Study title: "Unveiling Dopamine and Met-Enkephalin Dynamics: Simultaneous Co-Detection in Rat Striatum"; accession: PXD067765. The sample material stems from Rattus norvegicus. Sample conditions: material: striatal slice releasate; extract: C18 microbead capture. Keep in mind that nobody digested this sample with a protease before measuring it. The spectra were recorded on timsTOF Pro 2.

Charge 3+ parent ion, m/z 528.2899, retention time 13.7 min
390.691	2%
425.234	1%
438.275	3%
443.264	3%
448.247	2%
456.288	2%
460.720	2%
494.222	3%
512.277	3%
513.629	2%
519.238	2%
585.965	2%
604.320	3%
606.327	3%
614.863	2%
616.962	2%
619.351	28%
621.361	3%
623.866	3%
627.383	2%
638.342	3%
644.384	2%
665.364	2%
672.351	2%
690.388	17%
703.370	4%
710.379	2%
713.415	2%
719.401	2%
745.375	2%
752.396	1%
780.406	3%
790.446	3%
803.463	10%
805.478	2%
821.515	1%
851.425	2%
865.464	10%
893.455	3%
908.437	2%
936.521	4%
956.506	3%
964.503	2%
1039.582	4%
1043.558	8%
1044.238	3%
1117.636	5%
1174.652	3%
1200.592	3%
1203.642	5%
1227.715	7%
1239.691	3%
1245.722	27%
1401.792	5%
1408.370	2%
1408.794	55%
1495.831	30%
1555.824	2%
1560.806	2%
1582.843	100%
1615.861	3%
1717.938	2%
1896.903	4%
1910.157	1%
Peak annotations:
  390.691 b7^2
  438.275 int(LAPR)
  443.264 int(KRSA)
  604.320 b5-H2O
  614.863 y11-NH3^2
  619.351 y5
  690.388 y6
  752.396 a7
  780.406 b7
  803.463 y7
  893.455 b8
  936.521 a9
  964.503 b9
  1043.558 b10-H2O
  1117.636 y10
  1200.592 b11-NH3
  1227.715 y11-H2O
  1245.722 y11
  1401.792 b13
  1408.794 y12
  1495.831 y13
  1582.843 parent
What it could be:
* SSYKRSALAPRLAY (99%)
Modifications: none; Formula: C71H115N21O20; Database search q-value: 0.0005; From protein: Neurofilament medium polypeptide (Nefm, P12839); Species: Rattus norvegicus; Residues the ladder does not order: R5-A7, P10-A13